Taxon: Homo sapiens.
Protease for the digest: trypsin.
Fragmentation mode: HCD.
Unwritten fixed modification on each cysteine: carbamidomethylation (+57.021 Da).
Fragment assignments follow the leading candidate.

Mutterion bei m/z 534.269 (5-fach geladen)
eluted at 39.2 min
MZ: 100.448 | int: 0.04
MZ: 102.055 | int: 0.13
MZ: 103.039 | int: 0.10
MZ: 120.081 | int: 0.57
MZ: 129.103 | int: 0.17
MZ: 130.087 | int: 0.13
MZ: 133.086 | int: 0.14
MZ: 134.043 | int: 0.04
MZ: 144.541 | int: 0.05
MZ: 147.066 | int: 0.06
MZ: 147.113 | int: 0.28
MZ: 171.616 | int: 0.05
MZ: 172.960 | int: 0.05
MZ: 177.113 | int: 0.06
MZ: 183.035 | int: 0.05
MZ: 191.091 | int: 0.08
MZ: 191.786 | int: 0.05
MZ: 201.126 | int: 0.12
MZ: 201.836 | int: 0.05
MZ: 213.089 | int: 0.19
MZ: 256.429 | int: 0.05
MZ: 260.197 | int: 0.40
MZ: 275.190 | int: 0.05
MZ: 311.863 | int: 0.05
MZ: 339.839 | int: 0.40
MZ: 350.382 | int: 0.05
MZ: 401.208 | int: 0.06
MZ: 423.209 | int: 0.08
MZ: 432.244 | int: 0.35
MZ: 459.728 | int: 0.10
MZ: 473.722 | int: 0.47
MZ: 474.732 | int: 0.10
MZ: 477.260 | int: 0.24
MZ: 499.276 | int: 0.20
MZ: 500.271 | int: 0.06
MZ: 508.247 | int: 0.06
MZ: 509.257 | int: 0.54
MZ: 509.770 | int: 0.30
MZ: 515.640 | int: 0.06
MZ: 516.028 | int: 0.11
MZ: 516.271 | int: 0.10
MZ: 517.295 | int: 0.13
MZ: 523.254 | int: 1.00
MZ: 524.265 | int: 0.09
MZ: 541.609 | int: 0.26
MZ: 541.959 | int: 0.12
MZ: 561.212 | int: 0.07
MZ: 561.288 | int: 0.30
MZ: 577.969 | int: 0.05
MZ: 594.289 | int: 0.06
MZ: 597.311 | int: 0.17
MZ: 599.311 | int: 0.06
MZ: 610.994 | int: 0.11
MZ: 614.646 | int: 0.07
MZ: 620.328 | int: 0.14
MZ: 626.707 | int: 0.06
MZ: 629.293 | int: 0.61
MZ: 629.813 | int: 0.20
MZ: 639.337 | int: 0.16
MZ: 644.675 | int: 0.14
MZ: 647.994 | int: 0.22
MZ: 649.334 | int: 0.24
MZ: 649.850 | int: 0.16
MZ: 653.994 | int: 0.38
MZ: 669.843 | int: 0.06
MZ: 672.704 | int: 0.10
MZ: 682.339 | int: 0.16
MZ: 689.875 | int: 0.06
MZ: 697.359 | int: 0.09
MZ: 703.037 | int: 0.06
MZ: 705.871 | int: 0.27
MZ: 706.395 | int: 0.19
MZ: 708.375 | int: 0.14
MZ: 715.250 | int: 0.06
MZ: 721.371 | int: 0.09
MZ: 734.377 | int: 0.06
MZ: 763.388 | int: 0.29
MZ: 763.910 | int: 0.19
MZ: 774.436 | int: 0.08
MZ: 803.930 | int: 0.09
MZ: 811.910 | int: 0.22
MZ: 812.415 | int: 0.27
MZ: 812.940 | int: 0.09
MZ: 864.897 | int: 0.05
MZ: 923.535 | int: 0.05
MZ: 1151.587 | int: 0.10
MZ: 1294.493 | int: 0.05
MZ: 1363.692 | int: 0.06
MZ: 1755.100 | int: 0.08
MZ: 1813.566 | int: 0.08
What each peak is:
147.113 y1
260.197 y2
432.244 y4
561.288 y5
649.334 y11^2
705.871 y12^2
763.388 y13^2
509.257 y13^3
811.910 y14^2
541.609 y14^3
473.722 b8^2
523.254 b9^2
629.293 b11^2
653.994 b17^3
129.103 y1-18
130.087 y1-17
697.359 y12-17^2
1363.692 b13-64
213.089 int. PD
102.055 imm(E)
120.081 imm(F)
812.415 y14^2+i
Proposed peptide: AM[Oxidation]RTPRCGVPDLGRFQTFEGDLK
Probability: 90%
Molecular formula: C114H183N35O35S2
Theoretical neutral mass: 2666.3057 Da
Matched intensity: 51%
Bonds covered: 10 of 22
Protein's organism: Homo sapiens
Precursor neutral mass: 2666.309 Da